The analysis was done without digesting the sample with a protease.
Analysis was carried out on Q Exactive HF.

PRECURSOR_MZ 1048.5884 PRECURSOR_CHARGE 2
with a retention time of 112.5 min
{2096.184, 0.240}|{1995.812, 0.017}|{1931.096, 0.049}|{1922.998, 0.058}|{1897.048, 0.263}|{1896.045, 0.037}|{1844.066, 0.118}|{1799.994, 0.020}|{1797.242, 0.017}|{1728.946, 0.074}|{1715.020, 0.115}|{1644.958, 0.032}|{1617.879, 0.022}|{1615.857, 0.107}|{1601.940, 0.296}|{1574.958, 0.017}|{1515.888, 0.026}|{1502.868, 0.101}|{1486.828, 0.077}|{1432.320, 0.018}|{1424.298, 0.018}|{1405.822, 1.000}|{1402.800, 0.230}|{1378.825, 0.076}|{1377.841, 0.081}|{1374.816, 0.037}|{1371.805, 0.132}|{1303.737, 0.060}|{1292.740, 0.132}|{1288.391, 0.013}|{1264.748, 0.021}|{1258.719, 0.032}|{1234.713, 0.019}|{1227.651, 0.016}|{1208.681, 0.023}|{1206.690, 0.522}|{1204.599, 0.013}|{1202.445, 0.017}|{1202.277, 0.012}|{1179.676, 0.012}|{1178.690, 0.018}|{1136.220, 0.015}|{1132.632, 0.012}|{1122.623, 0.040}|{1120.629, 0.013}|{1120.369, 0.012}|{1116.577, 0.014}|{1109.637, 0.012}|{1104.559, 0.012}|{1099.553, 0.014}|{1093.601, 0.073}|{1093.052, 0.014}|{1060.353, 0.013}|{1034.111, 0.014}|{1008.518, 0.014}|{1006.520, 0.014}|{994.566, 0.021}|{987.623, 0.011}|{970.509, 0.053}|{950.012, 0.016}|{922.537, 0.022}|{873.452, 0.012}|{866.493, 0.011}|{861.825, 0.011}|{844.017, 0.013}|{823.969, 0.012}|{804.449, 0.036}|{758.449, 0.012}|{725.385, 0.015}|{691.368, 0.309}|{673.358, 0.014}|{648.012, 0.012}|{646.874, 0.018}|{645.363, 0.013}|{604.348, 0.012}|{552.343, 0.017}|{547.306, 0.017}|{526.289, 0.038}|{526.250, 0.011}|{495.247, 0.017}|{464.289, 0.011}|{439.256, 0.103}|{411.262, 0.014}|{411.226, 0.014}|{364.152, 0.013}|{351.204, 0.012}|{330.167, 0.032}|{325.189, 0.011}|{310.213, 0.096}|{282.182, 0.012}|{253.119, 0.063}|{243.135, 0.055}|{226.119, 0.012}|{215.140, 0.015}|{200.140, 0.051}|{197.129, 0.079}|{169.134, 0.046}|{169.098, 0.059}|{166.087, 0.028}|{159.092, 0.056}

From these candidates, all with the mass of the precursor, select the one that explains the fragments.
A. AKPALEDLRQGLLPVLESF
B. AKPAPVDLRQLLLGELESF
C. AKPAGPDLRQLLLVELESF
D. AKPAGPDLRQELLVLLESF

Final answer: A, AKPALEDLRQGLLPVLESF. Matched b and y ions by option: 25 for A, 12 for B, 12 for C and 12 for D.

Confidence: confident
Ion assignments:
  166.087 y1
  253.119 y2
  495.247 y4
  691.368 y6
  804.449 y7
  1258.719 y11
  1371.805 y12
  1486.828 y13
  1615.857 y14
  1728.946 y15
  1799.994 y16
  1897.048 y17
  200.140 b2
  725.385 b7
  994.566 b9
  1122.623 b10
  1292.740 b12
  646.874 b12^2
  1405.822 b13
  1502.868 b14
  1601.940 b15
  1715.020 b16
  1844.066 b17
  922.537 b17^2
  1931.096 b18
  364.152 y3-H2O
  673.358 y6-H2O
  351.204 b4-NH3
  464.289 b5-NH3
  1264.748 a12
  2096.184 parent
  169.098 int. PA
  169.134 int. PV-CO
  197.129 int. PV
  215.140 int. LE-CO
  243.135 int. LE
  282.182 int. PAL
  310.213 int. LPV
  330.167 int. LES
  411.226 int. PALE
  439.256 int. PVLE
  526.250 int. PALED
  526.289 int. PVLES